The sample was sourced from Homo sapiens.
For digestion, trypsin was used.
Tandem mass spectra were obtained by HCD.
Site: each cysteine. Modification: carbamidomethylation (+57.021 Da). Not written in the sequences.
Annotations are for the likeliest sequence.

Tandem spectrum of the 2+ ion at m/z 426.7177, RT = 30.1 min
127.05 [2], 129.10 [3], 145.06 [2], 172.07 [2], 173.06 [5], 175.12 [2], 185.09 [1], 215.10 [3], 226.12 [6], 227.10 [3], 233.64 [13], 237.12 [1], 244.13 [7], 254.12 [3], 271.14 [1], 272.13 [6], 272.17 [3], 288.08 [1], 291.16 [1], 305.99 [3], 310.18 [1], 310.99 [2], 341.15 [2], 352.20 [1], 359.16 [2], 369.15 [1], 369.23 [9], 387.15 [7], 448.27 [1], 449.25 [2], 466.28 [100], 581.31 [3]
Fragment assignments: a2 145.06 | b2 173.06 | y1 175.12 | VD internal 215.10 | y4²⁺ 233.64 | a3 244.13 | b3-H2O 254.12 | b3 272.13 | y2 272.17 | y5²⁺ 291.16 | y3-NH3 352.20 | a4 359.16 | y3 369.23 | b4 387.15 | y4-H2O 448.27 | y4-NH3 449.25 | y4 466.28 | y5 581.31
Possible peptides:
1. N(deam)GVDPPPR | high
Elemental formula: C36H57N11O13
Precursor error: +8.3 ppm
Share of listed intensity explained: 84%
Protein match: Calcium/calmodulin-dependent protein kinase kinase 1 (CAMKK1, Q8N5S9)
Organism: Homo sapiens
Precursor neutral mass: 851.421 Da
Residues whose order the peaks leave open: N1-G2